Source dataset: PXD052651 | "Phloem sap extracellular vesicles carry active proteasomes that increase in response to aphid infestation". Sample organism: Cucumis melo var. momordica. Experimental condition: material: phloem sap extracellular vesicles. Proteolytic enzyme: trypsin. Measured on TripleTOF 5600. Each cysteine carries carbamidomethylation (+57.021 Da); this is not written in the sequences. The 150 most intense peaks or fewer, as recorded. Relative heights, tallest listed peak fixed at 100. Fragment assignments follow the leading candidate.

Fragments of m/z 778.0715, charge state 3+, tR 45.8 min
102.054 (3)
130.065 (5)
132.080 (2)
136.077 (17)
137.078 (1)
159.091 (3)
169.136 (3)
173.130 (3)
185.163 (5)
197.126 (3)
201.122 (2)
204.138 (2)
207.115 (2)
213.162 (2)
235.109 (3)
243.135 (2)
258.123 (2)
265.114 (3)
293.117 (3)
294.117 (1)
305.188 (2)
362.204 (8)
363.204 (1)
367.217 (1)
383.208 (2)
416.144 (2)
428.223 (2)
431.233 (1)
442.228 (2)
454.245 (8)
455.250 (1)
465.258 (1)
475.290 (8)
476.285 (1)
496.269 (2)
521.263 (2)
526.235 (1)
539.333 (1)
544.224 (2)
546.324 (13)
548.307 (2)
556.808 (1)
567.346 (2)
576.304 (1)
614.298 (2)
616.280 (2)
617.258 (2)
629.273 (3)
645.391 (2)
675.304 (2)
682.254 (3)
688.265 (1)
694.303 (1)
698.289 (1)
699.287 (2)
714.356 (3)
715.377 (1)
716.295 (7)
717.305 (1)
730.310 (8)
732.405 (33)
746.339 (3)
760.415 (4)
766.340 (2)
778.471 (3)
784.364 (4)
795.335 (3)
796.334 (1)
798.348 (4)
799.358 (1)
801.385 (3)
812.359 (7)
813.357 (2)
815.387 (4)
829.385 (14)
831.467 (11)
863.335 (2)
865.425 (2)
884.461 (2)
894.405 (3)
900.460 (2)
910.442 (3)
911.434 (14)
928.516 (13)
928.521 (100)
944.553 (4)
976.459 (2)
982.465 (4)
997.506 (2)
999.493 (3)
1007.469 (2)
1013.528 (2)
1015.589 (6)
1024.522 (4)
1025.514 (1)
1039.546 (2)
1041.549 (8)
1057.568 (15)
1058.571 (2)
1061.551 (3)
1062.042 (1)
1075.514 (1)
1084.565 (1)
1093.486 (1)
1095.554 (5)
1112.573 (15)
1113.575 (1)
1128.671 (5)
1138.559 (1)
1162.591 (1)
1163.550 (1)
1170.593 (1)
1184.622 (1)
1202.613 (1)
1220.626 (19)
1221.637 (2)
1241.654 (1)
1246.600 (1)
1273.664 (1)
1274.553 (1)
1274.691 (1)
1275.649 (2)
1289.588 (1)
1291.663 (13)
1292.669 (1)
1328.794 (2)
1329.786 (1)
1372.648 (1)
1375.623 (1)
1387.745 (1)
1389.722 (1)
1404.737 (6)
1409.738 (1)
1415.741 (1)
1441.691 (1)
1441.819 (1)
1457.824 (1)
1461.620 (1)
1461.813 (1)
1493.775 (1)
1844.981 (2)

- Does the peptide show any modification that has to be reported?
  None to report.

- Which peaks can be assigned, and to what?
  y2 +GK 204.138, y3 +T 305.188, y4 +G 362.204, y5 +I 475.290, y6 +A 546.324, y7 +W 732.405, y8 +V 831.467, y9 +P 928.521, y10 +E 1057.568, y11 +Y 1220.626, y12 +A 1291.663, y13 +L 1404.737, b2 +IS 201.122, b5 +NWD 616.280, b6 +N 730.310, b7 +V 829.385, b9 +VL 1041.549, b10 +A 1112.573, b11 +Y 1275.649, y7-NH3 715.377, y10-H2O 1039.546, y11-H2O 1202.613, y12-H2O 1273.664, y13-NH3 1387.745, b7-NH3 812.359, b8-H2O 910.442, b8-NH3 911.434, b9-NH3 1024.522, b10-NH3 1095.554, a2 173.130, a7 801.385, internal-VL-CO 185.163, internal-PV 197.126, internal-AY-CO 207.115, internal-VL 213.162, internal-AY 235.109, internal-WA 258.123, internal-PVW 383.208, internal-PVWA 454.245, imm E 102.054, imm Y 136.077, imm W 159.091, internal-PVWA isotope 455.250, b7-NH3 isotope 813.357, y10 isotope 1058.571, b10 isotope 1113.575, y11 isotope 1221.637, y12 isotope 1292.669

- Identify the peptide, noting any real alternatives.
  ISNWDNVVLAYEPVWAIGTGK
Certainty: 99%

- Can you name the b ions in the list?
  b2, b5, b6, b7, b9, b10 and b11.